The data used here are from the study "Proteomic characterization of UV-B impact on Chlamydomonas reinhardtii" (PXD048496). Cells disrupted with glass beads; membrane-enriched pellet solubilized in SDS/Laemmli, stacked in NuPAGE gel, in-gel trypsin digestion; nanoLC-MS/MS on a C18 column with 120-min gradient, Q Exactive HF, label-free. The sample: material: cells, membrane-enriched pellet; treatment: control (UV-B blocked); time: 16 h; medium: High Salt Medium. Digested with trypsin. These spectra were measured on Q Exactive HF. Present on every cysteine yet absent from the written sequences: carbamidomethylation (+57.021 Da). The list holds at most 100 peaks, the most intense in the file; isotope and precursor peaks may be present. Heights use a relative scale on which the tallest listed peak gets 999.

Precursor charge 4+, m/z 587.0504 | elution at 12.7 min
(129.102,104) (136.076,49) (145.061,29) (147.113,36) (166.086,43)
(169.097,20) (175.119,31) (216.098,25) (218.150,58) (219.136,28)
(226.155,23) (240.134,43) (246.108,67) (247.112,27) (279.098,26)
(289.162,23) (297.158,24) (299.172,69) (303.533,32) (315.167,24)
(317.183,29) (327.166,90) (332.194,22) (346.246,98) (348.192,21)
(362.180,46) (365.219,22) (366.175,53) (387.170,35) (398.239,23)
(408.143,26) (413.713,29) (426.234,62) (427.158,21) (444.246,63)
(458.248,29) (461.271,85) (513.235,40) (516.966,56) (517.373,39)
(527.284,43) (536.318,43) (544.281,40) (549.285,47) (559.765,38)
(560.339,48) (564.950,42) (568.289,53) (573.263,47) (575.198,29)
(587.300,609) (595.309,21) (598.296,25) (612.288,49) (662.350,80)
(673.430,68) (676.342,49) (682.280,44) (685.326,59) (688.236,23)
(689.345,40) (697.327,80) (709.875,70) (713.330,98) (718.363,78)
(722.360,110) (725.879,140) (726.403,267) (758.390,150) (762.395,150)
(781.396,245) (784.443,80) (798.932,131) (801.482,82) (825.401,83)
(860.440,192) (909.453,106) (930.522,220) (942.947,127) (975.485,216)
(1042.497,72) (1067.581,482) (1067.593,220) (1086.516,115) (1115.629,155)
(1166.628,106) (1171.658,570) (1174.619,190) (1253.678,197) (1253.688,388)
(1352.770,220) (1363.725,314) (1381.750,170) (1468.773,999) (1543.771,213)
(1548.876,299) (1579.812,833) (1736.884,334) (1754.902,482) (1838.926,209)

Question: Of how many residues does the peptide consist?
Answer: 22 amino acid residues.

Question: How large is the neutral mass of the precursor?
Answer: By the relation M = (m/z − 1.00728) × 4, M is 2344.172 Da.

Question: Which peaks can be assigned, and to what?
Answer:
mz,ion
129.102,y1-H2O+
145.061,b2+
147.113,y1+
216.098,QS internal
218.150,y2+
246.108,b3+
247.112,VM[+15.9949] internal
297.158,QSV-H2O internal
315.167,QSV internal
327.166,b4-H2O+
346.246,y3+
366.175,VHE internal
426.234,b5-H2O+
444.246,b5+
461.271,y4+
527.284,b6-CH4SO+
560.339,y5+
573.263,b6-H2O+
673.430,y6+
725.879,y13-H2O++
801.482,y7+
930.522,y8+
1067.581,y9+
1253.688,y11+
1363.725,y12-H2O+
1381.750,y12+
1468.773,y13+
1579.812,y14-NH3+
1736.884,y16-H2O+
1754.902,y16+

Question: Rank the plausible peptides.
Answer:
1. SGTVVM[+15.9949]GTQSQSVHEQLVDKAK (prob. 0.99)